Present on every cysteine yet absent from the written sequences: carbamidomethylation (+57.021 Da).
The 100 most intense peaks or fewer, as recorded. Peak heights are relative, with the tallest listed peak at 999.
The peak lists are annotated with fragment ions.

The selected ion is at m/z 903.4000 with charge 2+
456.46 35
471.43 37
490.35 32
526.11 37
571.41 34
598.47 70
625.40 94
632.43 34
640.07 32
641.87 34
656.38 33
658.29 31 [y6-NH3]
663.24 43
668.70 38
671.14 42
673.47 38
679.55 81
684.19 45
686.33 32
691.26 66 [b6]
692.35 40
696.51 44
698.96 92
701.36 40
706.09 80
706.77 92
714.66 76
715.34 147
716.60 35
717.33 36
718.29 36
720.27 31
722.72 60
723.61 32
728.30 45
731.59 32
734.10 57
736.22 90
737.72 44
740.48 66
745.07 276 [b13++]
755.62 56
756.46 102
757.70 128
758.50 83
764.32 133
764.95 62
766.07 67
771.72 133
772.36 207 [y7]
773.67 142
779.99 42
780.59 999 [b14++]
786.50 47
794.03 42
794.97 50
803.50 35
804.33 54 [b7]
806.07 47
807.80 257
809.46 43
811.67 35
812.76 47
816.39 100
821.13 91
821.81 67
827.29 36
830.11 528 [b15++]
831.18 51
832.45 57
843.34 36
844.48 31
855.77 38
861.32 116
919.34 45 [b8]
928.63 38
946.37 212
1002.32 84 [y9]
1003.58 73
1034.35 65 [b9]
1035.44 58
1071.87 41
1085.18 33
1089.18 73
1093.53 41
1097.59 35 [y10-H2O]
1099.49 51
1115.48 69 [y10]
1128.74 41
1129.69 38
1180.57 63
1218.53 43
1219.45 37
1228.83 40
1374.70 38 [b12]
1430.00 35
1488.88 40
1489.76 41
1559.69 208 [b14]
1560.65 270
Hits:
1. AMMEDLLDDPDKNAVE, probability 0.99
Mods: none; Chemical formula: C74H120N18O30S2; Precursor mass error: -0.3 ppm; Matched intensity: 33%; Cleavages seen: 8 of 15; Protein: Uncharacterized ABC transporter ATP-binding protein C825.01 (SPCC825.01, Q9USH9); Location: 365-380

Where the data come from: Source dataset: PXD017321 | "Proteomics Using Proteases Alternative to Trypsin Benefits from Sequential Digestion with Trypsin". Biological source: Schizosaccharomyces pombe OY26. Instrument = LTQ Orbitrap Elite; fragmentation = CID. Expect fragment mass errors of up to 0.5 m/z.